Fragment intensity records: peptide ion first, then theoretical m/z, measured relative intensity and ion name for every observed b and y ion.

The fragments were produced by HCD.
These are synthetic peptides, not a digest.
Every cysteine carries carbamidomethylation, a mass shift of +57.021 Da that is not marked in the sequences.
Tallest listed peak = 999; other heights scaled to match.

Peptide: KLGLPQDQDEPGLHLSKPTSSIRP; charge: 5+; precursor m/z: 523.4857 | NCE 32
116.0706 165 y1
242.1863 87 b2
255.1759 52 b5 2+
272.1717 27 y2
299.2078 51 b3
319.2052 35 b6 2+
379.2138 324 y7 2+
385.2558 26 y3
408.2349 101 y11 3+
412.2918 970 b4
443.2613 74 y8 2+
445.9296 32 y12 3+
464.9368 76 y13 3+
472.2878 82 y4
486.7773 58 y9 2+
497.2877 999 y14 3+
543.3193 124 y10 2+
559.3198 180 y5
578.6442 65 y16 3+
611.8488 268 y11 2+
621.3304 59 y17 3+
637.4032 46 b6
659.6727 62 y18 3+
660.3675 143 y6
696.9016 137 y13 2+
745.4279 712 y14 2+
752.4301 106 b7
757.4203 405 y7
867.4626 183 y16 2+
972.5472 86 y9

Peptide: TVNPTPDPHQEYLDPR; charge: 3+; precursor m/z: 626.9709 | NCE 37
175.1190 120 y1
201.1234 113 b2
272.1717 999 y2
315.1663 30 b3
529.2567 7 y8 2+
577.7831 16 y9 2+
663.3461 13 y5
792.3887 14 y6
920.4472 25 y7
1154.5588 37 y9
1366.6385 7 y11

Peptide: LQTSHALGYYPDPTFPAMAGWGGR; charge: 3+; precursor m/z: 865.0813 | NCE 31
175.1190 135 y1
232.1404 30 y2
242.1499 100 b2
289.1619 45 y3
451.7187 201 y9 2+
475.2412 35 y4
486.2509 52 b9 2+
525.2529 157 y10 2+
532.2626 174 y5
567.2885 71 b5
567.7825 32 b10 2+
603.2997 180 y6
616.3090 48 b11 2+
624.3032 123 y12 2+
638.3256 178 b6
730.3430 81 y14 2+
734.3403 167 y7
751.4097 135 b7
805.3774 177 y8
808.4312 84 b8
902.4301 999 y9
971.4945 331 b9
1049.4985 145 y10
1134.5579 253 b10
1150.5463 74 y11
1247.5990 160 y12
1346.6376 141 b12

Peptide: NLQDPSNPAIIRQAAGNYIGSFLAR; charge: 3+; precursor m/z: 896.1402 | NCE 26
175.1190 15 y1
228.1343 156 b2
356.1928 120 b3
471.2198 93 b4
506.3085 9 y4
650.3621 45 y6
655.3046 11 b6
724.3862 8 b13 2+
762.4075 45 y14 2+
763.4461 36 y7
769.3475 9 b7
818.9495 53 y15 2+
875.4916 22 y16 2+
959.5365 294 y18 2+
1016.5580 54 y19 2+
1040.5524 10 y9
1060.0740 50 y20 2+
1097.5739 43 y10
1108.6003 999 y21 2+
1166.1139 382 y22 2+
1168.6110 19 y11
1221.1322 14 b23 2+
1230.1432 266 y23 2+

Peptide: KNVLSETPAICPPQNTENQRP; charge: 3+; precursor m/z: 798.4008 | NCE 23
116.0706 48 y1
470.7585 41 b9 2+
527.3006 48 b10 2+
542.2625 51 y9 2+
590.7889 999 y10 2+
607.3159 48 b11 2+
670.8042 166 y11 2+
727.3463 27 y12 2+
772.4199 90 b7
811.3912 40 y14 2+
858.4064 45 y7
940.5098 93 b9
1053.5939 126 b10
1083.5178 86 y9
1180.5706 245 y10
1213.6245 172 b11

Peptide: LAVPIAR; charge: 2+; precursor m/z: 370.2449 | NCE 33
175.1190 206 y1
185.1284 474 b2
228.6501 263 y4 2+
246.1561 50 y2
278.1843 18 y5 2+
284.1969 17 b3
359.2401 74 y3
456.2929 999 y4
555.3613 200 y5
626.3984 150 y6

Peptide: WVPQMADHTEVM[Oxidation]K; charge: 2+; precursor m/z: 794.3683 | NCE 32
147.1128 41 y1
286.1550 89 b2
294.1482 95 y2
393.2166 53 y3
522.2592 24 y4
539.2388 27 y9 2+
603.2681 61 y10 2+
623.3069 40 y5
651.7945 999 y11 2+
701.3287 29 y12 2+
721.3156 5 b12 2+
760.3658 98 y6
875.3928 52 y7
946.4299 96 y8
1077.4703 177 y9
1195.5200 5 b10
1205.5289 21 y10
1294.5885 6 b11
1302.5817 259 y11

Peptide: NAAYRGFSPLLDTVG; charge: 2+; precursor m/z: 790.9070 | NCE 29
175.1077 210 y2
186.0873 312 b2
257.1244 180 b3
276.1554 78 y3
391.1823 41 y4
420.1878 23 b4
434.2090 49 b8 2+
482.7354 385 b9 2+
504.2664 34 y5
539.2775 497 b10 2+
576.2889 125 b5
595.8195 466 b11 2+
633.3104 24 b6
653.3329 297 b12 2+
703.8568 561 b13 2+
714.4033 99 y7
753.3910 54 b14 2+
780.3787 349 b7
801.4352 18 y8
867.4108 825 b8
964.4636 14 b9
1077.5476 999 b10
1161.6262 23 y11
1190.6317 474 b11
1305.6586 289 b12
1324.6896 40 y12
1395.7267 23 y13
1406.7063 124 b13

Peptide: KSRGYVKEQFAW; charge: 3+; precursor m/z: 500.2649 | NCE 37
205.0972 999 y1
276.1343 281 y2
296.6637 14 b5 2+
346.1979 75 b6 2+
372.2354 55 b3
410.2454 132 b7 2+
429.2568 37 b4
474.7667 248 b8 2+
538.7960 229 b9 2+
592.3202 159 b5
612.3302 98 b10 2+
647.8488 78 b11 2+
685.8462 13 y11 2+
691.3886 495 b6
819.4835 156 b7
948.5261 96 b8
1076.5847 35 b9

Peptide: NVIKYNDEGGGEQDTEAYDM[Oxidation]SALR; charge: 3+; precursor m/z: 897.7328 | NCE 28
175.1190 171 y1
214.1186 695 b2
288.2030 144 y2
327.2027 335 b3
359.2401 127 y3
436.2025 68 y7 2+
446.2722 230 y4
455.2976 65 b4
593.3076 206 y5
618.3610 113 b5
708.3345 684 y6
732.4039 146 b6
760.3366 134 b14 2+
810.8605 140 b15 2+
847.4308 91 b7
871.3978 910 y7
942.4349 999 y8
976.4734 149 b8
1033.4949 120 b9
1071.4775 505 y9
1147.5378 157 b11
1172.5253 308 y10
1182.9979 74 y21 2+
1239.5399 166 y22 2+
1276.5804 205 b12
1287.5521 421 y11
1404.6390 84 b13
1415.6107 126 y12
1519.6659 78 b14

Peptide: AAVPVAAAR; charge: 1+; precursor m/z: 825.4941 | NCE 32
175.1190 895 y1
242.1499 240 b3
246.1561 168 y2
317.1932 134 y3
339.2027 999 b4
388.2303 135 y4
438.2711 237 b5
509.3082 361 b6
580.3453 210 b7
584.3515 330 y6

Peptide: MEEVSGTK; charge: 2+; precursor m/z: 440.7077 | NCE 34
147.1128 798 y1
248.1605 198 y2
261.0904 452 b2
305.1819 357 y3
390.1329 94 b3
392.2140 927 y4
491.2824 586 y5
620.3250 999 y6
749.3676 856 y7

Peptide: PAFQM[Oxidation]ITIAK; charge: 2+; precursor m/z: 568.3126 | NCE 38
147.1128 464 y1
169.0972 999 b2
218.1499 599 y2
316.1656 166 b3
331.2340 148 y3
432.2816 306 y4
444.2242 190 b4
484.2677 28 y8 2+
545.3657 132 y5
591.2595 207 b5
692.4011 107 y6
704.3436 125 b6
805.3913 84 b7
820.4597 94 y7
967.5281 125 y8
1038.5652 92 y9